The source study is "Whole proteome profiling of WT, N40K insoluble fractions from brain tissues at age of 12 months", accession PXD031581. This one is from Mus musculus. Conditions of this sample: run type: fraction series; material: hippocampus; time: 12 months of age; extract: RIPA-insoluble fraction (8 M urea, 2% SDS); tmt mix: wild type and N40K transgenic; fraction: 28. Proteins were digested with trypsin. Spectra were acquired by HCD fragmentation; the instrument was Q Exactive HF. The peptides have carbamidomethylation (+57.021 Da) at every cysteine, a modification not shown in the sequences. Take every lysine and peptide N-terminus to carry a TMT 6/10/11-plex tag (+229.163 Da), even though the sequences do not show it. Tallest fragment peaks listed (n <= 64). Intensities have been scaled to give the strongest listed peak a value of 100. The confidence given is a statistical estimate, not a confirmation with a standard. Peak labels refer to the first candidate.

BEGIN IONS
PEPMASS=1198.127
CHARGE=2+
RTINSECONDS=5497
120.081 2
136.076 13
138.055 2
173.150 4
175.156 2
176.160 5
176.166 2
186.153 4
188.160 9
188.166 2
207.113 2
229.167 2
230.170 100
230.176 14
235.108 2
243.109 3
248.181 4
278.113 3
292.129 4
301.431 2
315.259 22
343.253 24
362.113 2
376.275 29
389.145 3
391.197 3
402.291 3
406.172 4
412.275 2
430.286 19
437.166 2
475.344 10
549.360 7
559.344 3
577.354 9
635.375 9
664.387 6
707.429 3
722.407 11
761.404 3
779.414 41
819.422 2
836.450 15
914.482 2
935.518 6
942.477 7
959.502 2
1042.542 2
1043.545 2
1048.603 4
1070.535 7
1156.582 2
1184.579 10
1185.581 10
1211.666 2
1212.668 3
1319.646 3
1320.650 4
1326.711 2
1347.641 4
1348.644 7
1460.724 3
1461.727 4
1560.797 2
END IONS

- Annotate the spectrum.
  - 120.08: imm(F)
- 136.08: imm(Y)
- 207.11: SF-CO internal
- 230.17: whole tag
- 235.11: SF internal
- 243.11: QN internal
- 278.11: NY internal
- 292.13: YQ internal
- 315.26: a1
- 343.25: b1
- 362.11: NSC internal
- 376.28: y1
- 391.20: NYL internal
- 402.29: a2
- 406.17: YQN internal
- 412.28: b2-H2O
- 430.29: b2
- 437.17: SFSD internal
- 475.34: y2
- 549.36: a3
- 559.34: b3-H2O
- 577.35: b3
- 635.38: y3
- 664.39: b4
- 722.41: y4
- 761.40: b5-H2O
- 779.41: b5
- 819.42: y5-NH3
- 836.45: y5
- 914.48: a6
- 935.52: y6
- 942.48: b6
- 1042.54: a7
- 1048.60: y7
- 1070.54: b7
- 1156.58: a8
- 1184.58: b8
- 1185.58: b8 iso1
- 1211.67: y8
- 1319.65: a9
- 1320.65: a9 iso1
- 1347.64: b9
- 1460.72: b10
- 1461.73: b10 iso1

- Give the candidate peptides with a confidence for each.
  ISFSDYQNYLVNSCVK
Estimated probability: 0.99
Could also be: none

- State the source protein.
  RAS guanyl-releasing protein 1 (Rasgrp1, Q9Z1S3), residues 224 to 239.

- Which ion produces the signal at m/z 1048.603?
  It is y7 at m/z 1048.603: the last 7 residues (LVNSCVK), charge 1+.

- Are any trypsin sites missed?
  None were missed.